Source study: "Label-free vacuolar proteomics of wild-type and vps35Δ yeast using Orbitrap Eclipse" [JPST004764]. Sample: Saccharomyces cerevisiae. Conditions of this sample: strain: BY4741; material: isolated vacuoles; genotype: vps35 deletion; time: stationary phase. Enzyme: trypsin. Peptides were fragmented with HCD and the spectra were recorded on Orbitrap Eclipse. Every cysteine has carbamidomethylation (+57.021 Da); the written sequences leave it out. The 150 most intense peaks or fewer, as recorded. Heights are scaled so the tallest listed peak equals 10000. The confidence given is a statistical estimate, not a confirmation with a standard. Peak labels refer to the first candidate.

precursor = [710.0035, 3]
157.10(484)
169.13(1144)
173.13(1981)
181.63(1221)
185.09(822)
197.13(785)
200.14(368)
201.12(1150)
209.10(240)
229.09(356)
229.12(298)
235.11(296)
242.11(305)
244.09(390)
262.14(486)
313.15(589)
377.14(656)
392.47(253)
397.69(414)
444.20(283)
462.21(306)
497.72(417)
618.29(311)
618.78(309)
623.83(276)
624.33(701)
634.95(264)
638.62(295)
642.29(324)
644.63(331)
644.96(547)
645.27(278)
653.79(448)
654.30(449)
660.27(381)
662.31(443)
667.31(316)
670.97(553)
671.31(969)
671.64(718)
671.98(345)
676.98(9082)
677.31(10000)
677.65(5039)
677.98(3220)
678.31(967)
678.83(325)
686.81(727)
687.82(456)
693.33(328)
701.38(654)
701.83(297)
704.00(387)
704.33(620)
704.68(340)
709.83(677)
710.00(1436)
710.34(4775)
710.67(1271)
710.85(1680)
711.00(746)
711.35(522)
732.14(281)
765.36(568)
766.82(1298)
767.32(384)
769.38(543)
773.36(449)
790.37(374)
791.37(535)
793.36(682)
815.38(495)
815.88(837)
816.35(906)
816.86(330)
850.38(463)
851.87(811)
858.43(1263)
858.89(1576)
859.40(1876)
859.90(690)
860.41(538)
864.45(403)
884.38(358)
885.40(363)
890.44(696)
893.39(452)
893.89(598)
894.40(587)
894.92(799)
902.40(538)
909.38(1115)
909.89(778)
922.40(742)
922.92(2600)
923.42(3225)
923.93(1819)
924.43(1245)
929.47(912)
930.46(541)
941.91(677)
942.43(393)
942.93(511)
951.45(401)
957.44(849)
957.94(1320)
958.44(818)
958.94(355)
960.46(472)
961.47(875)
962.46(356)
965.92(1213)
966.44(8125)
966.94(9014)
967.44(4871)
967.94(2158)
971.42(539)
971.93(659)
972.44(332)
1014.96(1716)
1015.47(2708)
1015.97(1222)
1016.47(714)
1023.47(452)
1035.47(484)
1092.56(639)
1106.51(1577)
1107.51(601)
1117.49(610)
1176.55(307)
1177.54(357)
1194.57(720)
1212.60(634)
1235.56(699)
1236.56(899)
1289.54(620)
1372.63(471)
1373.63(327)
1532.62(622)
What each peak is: 262.14 (y2 +DK), 662.31 (y5 +RDE), 793.36 (y6 +M), 922.40 (y7 +E), 1035.47 (y8 +L), 1106.51 (y9 +A), 1235.56 (y10 +E), 618.29 (y10++), 1372.63 (y11 +H), 686.81 (y11++), 815.38 (y14++ +TGV), 858.89 (y15++ +S), 922.92 (y17++ +GA), 966.44 (y18++ +S), 644.63 (y18+++), 1014.96 (y19++ +P), 676.98 (y19+++), 197.13 (b2 +VP), 645.27 (y5-NH3), 850.38 (y15-NH3++), 885.40 (y16-H2O++), 957.44 (y18-H2O++), 957.94 (y18-NH3++), 169.13 (a2), 704.00 (precursor-H2O+++), 704.33 (precursor-NH3+++), 710.00 (precursor+++), 242.11 (internal-PSG), 313.15 (internal-PSGA), 618.78 (y10++ isotope), 644.96 (y18+++ isotope), 677.31 (y19+++ isotope), 677.65 (y19+++ 2nd isotope), 677.98 (y19+++ 3rd isotope), 815.88 (y14++ isotope), 859.40 (y15++ isotope), 923.42 (y17++ isotope), 923.93 (y17++ 2nd isotope), 924.43 (y17++ 3rd isotope), 958.44 (y18-NH3++ isotope), 958.94 (y18-NH3++ 2nd isotope), 966.94 (y18++ isotope), 967.44 (y18++ 2nd isotope), 967.94 (y18++ 3rd isotope), 1015.47 (y19++ isotope), 1015.97 (y19++ 2nd isotope), 1016.47 (y19++ 3rd isotope), 1107.51 (y9 isotope), 1236.56 (y10 isotope), 1373.63 (y11 isotope)
Best match: VPSGASTGVHEALEMRDEDK
Conf.: 99%
Elemental formula: C87H142N26O34S
Monoisotopic mass: 2126.9902 Da
Precursor error: -0.7 ppm
Explained intensity: 61%
Bonds covered: 13 of 19
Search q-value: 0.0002
Source protein: Enolase 2 (ENO2, P00925)
Position in protein: 35-54
Specificity: one end was not made by the enzyme
Stretches of unproven order: G4-A5, T7-V9, R16-E18, D19-K20